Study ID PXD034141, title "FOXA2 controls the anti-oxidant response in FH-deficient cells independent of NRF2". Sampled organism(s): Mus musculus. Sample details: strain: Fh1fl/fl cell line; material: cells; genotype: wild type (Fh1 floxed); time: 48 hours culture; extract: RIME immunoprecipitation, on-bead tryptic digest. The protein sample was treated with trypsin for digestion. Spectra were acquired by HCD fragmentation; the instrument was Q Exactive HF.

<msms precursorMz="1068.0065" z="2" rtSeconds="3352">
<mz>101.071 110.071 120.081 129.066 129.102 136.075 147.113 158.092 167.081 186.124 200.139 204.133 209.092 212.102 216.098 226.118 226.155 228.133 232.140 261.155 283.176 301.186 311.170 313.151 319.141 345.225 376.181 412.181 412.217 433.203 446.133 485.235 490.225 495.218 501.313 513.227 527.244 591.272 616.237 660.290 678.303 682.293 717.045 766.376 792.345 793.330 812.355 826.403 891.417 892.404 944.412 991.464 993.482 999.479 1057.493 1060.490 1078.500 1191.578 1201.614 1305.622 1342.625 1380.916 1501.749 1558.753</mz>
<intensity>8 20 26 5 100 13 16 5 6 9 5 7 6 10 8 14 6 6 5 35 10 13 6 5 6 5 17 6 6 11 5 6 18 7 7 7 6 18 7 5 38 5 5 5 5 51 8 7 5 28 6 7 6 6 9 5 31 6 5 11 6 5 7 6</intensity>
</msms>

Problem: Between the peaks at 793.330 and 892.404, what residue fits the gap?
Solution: A residue mass of 99.068, that of valine (V), matches the observed gap of 99.074.

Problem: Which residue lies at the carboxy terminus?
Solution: Lysine, i.e. K.

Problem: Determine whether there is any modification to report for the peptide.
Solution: Yes, this peptide has oxidation on M6, deamidation on N15 and deamidation on N20.

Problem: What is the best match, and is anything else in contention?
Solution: LSGDGM[Oxidation]GPVNISVVN[Deamidated]STGGN[Deamidated]GGK (near certain, 99%)

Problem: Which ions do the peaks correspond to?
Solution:
129.10: y(1)-H2O
147.11: y(1)
186.12: y(2)-H2O
200.14: internal-NI-CO
204.13: y(2)
216.10: internal-TGG
228.13: internal-NI
261.16: y(3)
311.17: internal-PVN
376.18: y(4)
412.18: b(5)-H2O
433.20: y(5)
490.23: y(6)
513.23: b(6)-CH4SO
591.27: y(7)
616.24: b(7)-H2O
660.29: y(8)-H2O
678.30: y(8)
766.38: b(9)-CH4SO
793.33: y(9)
812.36: b(9)-H2O
892.40: y(10)
944.41: b(10)
991.46: y(11)
1057.49: b(11)
1060.49: y(12)-H2O
1078.50: y(12)
1191.58: y(13)
1305.62: y(14)
1501.75: y(16)
1558.75: y(17)

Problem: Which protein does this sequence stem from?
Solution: Keratin, type II cytoskeletal 7 (Krt7, Q9DCV7), residues 397 to 419.

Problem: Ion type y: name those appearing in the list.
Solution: y1, y2, y3, y4, y5, y6, y7, y8, y9, y10, y11, y12, y13, y14, y16 and y17.

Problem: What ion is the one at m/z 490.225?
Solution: The signal at m/z 490.225 corresponds to y(6), namely the last 6 residues (GGNGGK), charge 1+.